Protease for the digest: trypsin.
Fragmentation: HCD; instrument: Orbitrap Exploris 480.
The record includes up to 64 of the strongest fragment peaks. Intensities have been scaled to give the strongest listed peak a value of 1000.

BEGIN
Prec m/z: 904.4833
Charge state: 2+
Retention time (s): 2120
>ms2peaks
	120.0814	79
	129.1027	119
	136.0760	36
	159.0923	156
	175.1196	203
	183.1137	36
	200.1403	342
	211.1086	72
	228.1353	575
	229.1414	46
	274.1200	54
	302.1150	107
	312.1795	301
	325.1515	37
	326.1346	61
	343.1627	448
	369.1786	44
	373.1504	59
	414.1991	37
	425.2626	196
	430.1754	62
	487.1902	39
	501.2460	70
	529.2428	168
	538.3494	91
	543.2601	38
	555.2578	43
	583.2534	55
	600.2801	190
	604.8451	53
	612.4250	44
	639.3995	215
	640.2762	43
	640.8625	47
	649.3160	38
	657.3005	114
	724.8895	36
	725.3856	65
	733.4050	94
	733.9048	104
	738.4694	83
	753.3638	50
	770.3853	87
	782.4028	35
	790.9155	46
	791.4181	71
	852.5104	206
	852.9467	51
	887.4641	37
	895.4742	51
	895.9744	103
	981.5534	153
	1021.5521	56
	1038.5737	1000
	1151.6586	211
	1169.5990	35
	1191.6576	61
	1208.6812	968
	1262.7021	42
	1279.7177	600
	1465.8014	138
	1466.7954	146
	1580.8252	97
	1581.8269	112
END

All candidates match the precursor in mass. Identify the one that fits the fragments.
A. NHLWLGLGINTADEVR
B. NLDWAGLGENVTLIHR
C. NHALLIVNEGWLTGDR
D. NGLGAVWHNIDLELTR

B: NLDWAGLGENVTLIHR.

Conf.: confident, 99%
Ion assignments:
y1 175.12
y2 312.18
y3 425.26
y4 538.35
y5 639.40
y6 738.47
y7 852.51
y8 981.55
y9 1038.57
y10 1151.66
y11 1208.68
y11^2 604.85
y12 1279.72
y13 1465.80
y13^2 733.41
y14 1580.83
y14^2 790.92
b2 228.14
b3 343.16
b4 529.24
b5 600.28
b6 657.30
b7 770.39
y9-NH3 1021.55
y11-NH3 1191.66
y12-NH3 1262.70
y13-NH3^2 724.89
y14-NH3^2 782.40
b2-NH3 211.11
b3-H2O 325.15
b3-NH3 326.13
b5-NH3 583.25
b6-NH3 640.28
b7-NH3 753.36
a2 200.14
a4 501.25
prec-H2O^2 895.47
prec-NH3^2 895.97
int(DW-CO) 274.12
int(DW) 302.12
int(DWA) 373.15
int(LGEN) 414.20
int(DWAG) 430.18
immonium W 159.09
b2 13C 229.14
y13^2 13C 733.90
y14^2 13C 791.42
y13 13C 1466.80
y14 13C 1581.83